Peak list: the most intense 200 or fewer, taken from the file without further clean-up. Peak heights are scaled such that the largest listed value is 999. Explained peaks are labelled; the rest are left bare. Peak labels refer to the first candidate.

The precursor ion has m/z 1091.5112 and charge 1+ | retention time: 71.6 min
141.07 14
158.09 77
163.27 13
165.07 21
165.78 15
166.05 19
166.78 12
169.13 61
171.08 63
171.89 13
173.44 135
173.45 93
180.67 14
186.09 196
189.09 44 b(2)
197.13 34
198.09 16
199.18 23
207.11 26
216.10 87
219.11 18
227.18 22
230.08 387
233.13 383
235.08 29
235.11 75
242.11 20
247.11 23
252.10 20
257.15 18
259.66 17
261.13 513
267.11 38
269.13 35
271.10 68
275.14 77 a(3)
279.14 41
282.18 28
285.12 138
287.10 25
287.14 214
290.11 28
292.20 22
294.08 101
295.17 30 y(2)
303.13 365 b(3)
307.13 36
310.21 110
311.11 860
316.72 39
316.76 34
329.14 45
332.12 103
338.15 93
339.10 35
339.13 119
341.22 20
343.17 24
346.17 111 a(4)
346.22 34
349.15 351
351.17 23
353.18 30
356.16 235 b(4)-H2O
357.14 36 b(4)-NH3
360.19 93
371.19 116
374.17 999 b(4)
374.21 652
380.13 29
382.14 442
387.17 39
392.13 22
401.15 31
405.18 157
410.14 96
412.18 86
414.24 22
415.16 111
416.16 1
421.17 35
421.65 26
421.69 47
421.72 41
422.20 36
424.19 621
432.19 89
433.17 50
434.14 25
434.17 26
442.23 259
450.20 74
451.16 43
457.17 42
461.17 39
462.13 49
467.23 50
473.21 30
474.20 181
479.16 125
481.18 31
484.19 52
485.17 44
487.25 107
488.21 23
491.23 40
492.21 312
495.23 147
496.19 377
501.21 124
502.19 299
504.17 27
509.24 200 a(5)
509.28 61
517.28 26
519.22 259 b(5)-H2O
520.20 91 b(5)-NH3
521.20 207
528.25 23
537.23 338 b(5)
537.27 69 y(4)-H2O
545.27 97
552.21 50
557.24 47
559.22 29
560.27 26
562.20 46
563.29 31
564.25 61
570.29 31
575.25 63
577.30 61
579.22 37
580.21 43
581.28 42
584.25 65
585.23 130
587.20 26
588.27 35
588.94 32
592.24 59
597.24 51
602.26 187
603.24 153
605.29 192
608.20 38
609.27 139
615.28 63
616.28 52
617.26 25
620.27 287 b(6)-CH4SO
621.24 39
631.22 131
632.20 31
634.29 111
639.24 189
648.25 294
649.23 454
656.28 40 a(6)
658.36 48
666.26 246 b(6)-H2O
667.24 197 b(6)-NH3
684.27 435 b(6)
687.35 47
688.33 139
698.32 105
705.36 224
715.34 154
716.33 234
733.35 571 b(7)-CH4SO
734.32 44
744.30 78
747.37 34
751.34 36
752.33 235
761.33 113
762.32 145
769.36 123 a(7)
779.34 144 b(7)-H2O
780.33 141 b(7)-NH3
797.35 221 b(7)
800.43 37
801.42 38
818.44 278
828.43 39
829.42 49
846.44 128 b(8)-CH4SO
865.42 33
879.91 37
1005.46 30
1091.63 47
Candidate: STNAYM[Oxidation]LIY
Assignment confidence: confident, 99%
Other contenders: -
Formula: C49H74N10O16S
Calculated mass: 1090.5005 Da
Intensity explained: 25%
Bond coverage: 6 of 8
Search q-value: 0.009
Protein match: Ubiquitin carboxyl-terminal hydrolase 47 (USP47, Q96K76)
Protein positions: 553-561
Precursor neutral mass: 1090.504 Da
Order not shown by the fragments: S1-T2, I8-Y9

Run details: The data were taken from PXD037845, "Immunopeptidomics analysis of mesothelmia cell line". Species sampled: Homo sapiens. Digestion enzyme: none used. MS/MS acquired on Orbitrap Fusion.